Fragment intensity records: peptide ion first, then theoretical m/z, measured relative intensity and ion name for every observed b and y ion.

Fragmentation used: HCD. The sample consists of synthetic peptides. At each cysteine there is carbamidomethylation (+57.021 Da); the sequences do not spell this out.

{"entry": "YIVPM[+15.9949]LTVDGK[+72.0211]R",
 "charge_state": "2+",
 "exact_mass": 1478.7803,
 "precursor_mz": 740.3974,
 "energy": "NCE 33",
 "masses": [175.119, 277.155, 374.203, 375.235, 376.223, 432.257, 504.263, 547.283, 552.790, 602.324, 646.352, 747.400, 860.484, 1007.519, 1104.572, 1105.560, 1203.640],
 "heights": [18, 86, 5, 16, 3, 47, 3, 17, 100, 8, 17, 43, 55, 18, 73, 33, 8],
 "annotation": ["y(1)", "b(2)", "y(6)^2", "y(2)", "b(3)", "y(3)", "y(8)^2", "y(4)", "y(9)^2", "y(10)^2", "y(5)", "y(6)", "y(7)", "y(8)", "y(9)", "b(10)", "y(10)"]}

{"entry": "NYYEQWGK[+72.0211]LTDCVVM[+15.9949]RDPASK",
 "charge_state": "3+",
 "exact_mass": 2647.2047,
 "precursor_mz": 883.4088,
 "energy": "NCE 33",
 "masses": [147.113, 234.145, 278.114, 305.182, 402.235, 441.177, 517.262, 570.219, 673.363, 698.278, 820.398, 882.935, 884.357, 919.467, 941.379, 1018.535, 1764.862],
 "heights": [7, 21, 38, 5, 100, 42, 3, 6, 8, 1, 8, 7, 3, 8, 1, 3, 2],
 "annotation": ["y(1)", "y(2)", "b(2)", "y(3)", "y(4)", "b(3)", "y(5)", "b(4)", "y(6)", "b(5)", "y(7)", "y(15)^2", "b(6)", "y(8)", "b(7)", "y(9)", "y(15)"]}

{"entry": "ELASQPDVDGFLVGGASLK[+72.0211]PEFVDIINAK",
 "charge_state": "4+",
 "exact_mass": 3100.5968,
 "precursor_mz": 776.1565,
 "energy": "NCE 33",
 "masses": [147.113, 218.150, 243.134, 332.193, 445.277, 529.262, 558.361, 573.314, 673.372, 673.388, 741.341, 772.456, 919.525, 1012.458, 1145.620, 1159.527, 1345.736],
 "heights": [28, 12, 7, 10, 13, 10, 10, 11, 18, 18, 11, 15, 21, 15, 100, 21, 10],
 "annotation": ["y(1)", "y(2)", "b(2)", "y(3)", "y(4)", "b(5)", "y(5)", "y(10)^2", "y(11)^2", "y(6)", "b(7)", "y(7)", "y(8)", "b(10)", "y(10)", "b(11)", "y(11)"]}

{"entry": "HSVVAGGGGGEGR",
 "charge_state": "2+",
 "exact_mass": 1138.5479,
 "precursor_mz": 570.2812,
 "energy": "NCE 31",
 "masses": [175.119, 225.098, 295.138, 324.167, 423.235, 475.226, 532.247, 551.294, 589.269, 608.315, 646.290, 717.327, 816.396, 915.464, 965.444, 1002.496],
 "heights": [78, 100, 6, 41, 29, 19, 20, 5, 21, 11, 41, 78, 67, 90, 3, 20],
 "annotation": ["y(1)", "b(2)", "y(7)^2", "b(3)", "b(4)", "y(5)", "y(6)", "b(6)", "y(7)", "b(7)", "y(8)", "y(9)", "y(10)", "y(11)", "b(12)", "y(12)"]}

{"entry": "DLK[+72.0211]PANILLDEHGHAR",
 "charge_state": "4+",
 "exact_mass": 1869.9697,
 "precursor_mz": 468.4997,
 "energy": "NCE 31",
 "masses": [175.119, 229.118, 263.647, 289.151, 353.673, 356.187, 383.215, 411.186, 412.729, 429.234, 440.236, 467.728, 469.271, 524.270, 526.287, 542.614, 577.295, 580.812, 597.324, 706.338, 711.367, 821.365, 824.451, 934.449],
 "heights": [22, 10, 1, 5, 10, 1, 9, 18, 1, 15, 22, 64, 100, 18, 3, 5, 7, 1, 4, 6, 8, 11, 2, 2],
 "annotation": ["y(1)", "b(2)", "b(4)^2", "y(5)^2", "y(6)^2", "b(6)^2", "y(3)", "y(7)^2", "b(7)^2", "b(3)", "y(4)", "y(8)^2", "b(8)^2", "y(9)^2", "b(4)", "b(14)^3", "y(5)", "y(10)^2", "b(5)", "y(6)", "b(6)", "y(7)", "b(7)", "y(8)"]}

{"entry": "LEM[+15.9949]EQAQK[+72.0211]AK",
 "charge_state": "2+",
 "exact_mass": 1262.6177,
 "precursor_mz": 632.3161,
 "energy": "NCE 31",
 "masses": [147.113, 218.150, 243.134, 373.214, 390.169, 418.266, 437.735, 511.253, 519.212, 546.325, 559.263, 617.362, 647.271, 718.308, 745.420, 874.463, 1021.498, 1046.482, 1117.519, 1150.541],
 "heights": [57, 39, 75, 3, 18, 36, 8, 32, 11, 47, 7, 100, 3, 6, 54, 60, 40, 1, 5, 7],
 "annotation": ["y(1)", "y(2)", "b(2)", "y(6)^2", "b(3)", "y(3)", "y(7)^2", "y(8)^2", "b(4)", "y(4)", "b(9)^2", "y(5)", "b(5)", "b(6)", "y(6)", "y(7)", "y(8)", "b(8)", "b(9)", "y(9)"]}

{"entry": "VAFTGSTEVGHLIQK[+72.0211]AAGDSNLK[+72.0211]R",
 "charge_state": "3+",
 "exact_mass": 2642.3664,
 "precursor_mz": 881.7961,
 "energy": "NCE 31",
 "masses": [171.113, 175.119, 318.181, 375.235, 419.229, 488.319, 502.262, 543.764, 563.282, 600.306, 602.320, 602.362, 666.349, 689.394, 793.373, 804.421, 820.936, 847.963, 861.442, 876.474, 891.973, 892.441, 920.484, 932.480, 977.997, 990.529, 1003.517, 1041.053, 1078.535, 1084.569, 1086.521, 1113.080, 1135.077, 1163.604, 1203.633, 1235.135, 1237.138, 1312.690, 1331.691, 1444.775, 1640.864, 1711.901, 1751.940, 1839.960],
 "heights": [43, 78, 21, 20, 16, 9, 9, 2, 2, 8, 2, 13, 1, 43, 26, 48, 4, 12, 100, 11, 12, 17, 18, 65, 9, 10, 90, 13, 1, 32, 1, 47, 11, 38, 35, 3, 19, 18, 13, 8, 3, 1, 3, 3],
 "annotation": ["b(2)", "y(1)", "b(3)", "y(2)", "b(4)", "y(3)", "y(9)^2", "b(11)^2", "b(6)", "b(12)^2", "y(10)^2", "y(4)", "y(11)^2", "y(5)", "b(8)", "y(6)", "b(15)^2", "y(14)^2", "y(7)", "y(15)^2", "b(17)^2", "b(9)", "b(18)^2", "y(8)", "b(19)^2", "y(17)^2", "y(9)", "y(18)^2", "b(21)^2", "y(19)^2", "b(11)", "y(20)^2", "b(22)^2", "y(21)^2", "y(10)", "b(23)^2", "y(22)^2", "b(13)", "y(11)", "y(12)", "b(15)", "b(16)", "y(15)", "b(18)"]}

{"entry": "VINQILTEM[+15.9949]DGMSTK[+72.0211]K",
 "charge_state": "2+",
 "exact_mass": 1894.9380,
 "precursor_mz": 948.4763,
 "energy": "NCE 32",
 "masses": [147.113, 213.160, 327.203, 347.229, 448.277, 455.261, 535.309, 568.345, 666.349, 723.371, 785.379, 838.398, 842.400, 911.520, 985.433, 1114.475, 1215.523, 1328.607, 1441.691],
 "heights": [30, 53, 29, 37, 14, 68, 17, 34, 7, 15, 5, 9, 9, 7, 6, 25, 100, 83, 13],
 "annotation": ["y(1)", "b(2)", "b(3)", "y(2)", "y(3)", "b(4)", "y(4)", "b(5)", "y(5)", "y(6)", "y(13)^2", "y(7)", "y(14)^2", "b(8)", "y(8)", "y(9)", "y(10)", "y(11)", "y(12)"]}

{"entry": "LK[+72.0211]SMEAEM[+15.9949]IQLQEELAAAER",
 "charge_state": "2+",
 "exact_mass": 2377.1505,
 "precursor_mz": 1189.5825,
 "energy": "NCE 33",
 "masses": [175.119, 304.162, 314.207, 375.199, 401.239, 446.236, 517.273, 630.357, 759.385, 759.400, 888.442, 1016.501, 1129.585, 1257.643, 1370.727, 1517.763],
 "heights": [85, 27, 64, 26, 81, 68, 68, 37, 39, 39, 56, 77, 74, 100, 60, 29],
 "annotation": ["y(1)", "y(2)", "b(2)", "y(3)", "b(3)", "y(4)", "y(5)", "y(6)", "y(13)^2", "y(7)", "y(8)", "y(9)", "y(10)", "y(11)", "y(12)", "y(13)"]}

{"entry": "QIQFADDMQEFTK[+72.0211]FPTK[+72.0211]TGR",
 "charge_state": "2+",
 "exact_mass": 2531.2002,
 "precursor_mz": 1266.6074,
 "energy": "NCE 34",
 "masses": [175.119, 242.150, 333.188, 370.208, 731.405, 878.473, 1078.589, 1179.637, 1202.578, 1326.705, 1455.748, 1583.806],
 "heights": [26, 24, 21, 16, 100, 43, 26, 32, 11, 20, 19, 12],
 "annotation": ["y(1)", "b(2)", "y(3)", "b(3)", "y(6)", "y(7)", "y(8)", "y(9)", "y(19)^2", "y(10)", "y(11)", "y(12)"]}

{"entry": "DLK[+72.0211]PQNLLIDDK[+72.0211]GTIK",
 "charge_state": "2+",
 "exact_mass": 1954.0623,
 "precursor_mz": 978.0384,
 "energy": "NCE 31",
 "masses": [147.113, 229.118, 260.197, 361.245, 418.266, 429.234, 526.287, 611.838, 618.382, 651.369, 654.346, 669.351, 715.398, 733.409, 763.925, 848.436, 848.444, 863.983, 881.473, 920.525, 961.520, 994.557, 1074.604, 1187.688, 1222.668, 1301.731, 1429.790, 1526.842, 1594.832, 1695.880],
 "heights": [33, 28, 10, 7, 17, 100, 3, 2, 23, 1, 5, 2, 12, 32, 43, 44, 44, 10, 5, 3, 43, 5, 35, 16, 2, 18, 5, 85, 1, 1],
 "annotation": ["y(1)", "b(2)", "y(2)", "y(3)", "y(4)", "b(3)", "b(4)", "b(10)^2", "y(5)", "y(11)^2", "b(5)", "b(11)^2", "y(12)^2", "y(6)", "y(13)^2", "y(7)", "b(14)^2", "y(14)^2", "b(7)", "y(15)^2", "y(8)", "b(8)", "y(9)", "y(10)", "b(10)", "y(11)", "y(12)", "y(13)", "b(13)", "b(14)"]}